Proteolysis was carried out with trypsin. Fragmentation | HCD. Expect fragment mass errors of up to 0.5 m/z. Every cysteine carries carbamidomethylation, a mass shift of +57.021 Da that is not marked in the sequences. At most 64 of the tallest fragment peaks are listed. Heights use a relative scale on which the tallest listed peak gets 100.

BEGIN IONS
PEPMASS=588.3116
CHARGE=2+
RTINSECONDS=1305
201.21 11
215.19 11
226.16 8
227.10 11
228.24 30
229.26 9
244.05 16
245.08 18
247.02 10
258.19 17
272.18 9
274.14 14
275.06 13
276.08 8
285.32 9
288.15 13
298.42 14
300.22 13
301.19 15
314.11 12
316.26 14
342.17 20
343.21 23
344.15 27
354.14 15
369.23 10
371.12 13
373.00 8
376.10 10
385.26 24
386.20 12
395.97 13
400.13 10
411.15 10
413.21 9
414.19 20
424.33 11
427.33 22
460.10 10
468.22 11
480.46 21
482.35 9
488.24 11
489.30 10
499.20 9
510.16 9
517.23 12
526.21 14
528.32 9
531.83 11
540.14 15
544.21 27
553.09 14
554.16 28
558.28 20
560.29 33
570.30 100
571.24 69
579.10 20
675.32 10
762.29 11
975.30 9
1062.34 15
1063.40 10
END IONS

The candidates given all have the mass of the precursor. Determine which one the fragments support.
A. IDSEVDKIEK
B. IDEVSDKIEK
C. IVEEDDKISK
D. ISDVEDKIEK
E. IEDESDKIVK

Answer D: ISDVEDKIEK. Matched b and y ions: 7 for A, 7 for B, 4 for C, 9 for D and 2 for E.

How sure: confident
Ions assigned: 517.23 [y4], 975.30 [y8], 488.24 [y8^2], 1062.34 [y9], 531.83 [y9^2], 201.21 [b2], 316.26 [b3], 544.21 [b5], 526.21 [b5-H2O], 288.15 [a3], 1063.40 [y9+i]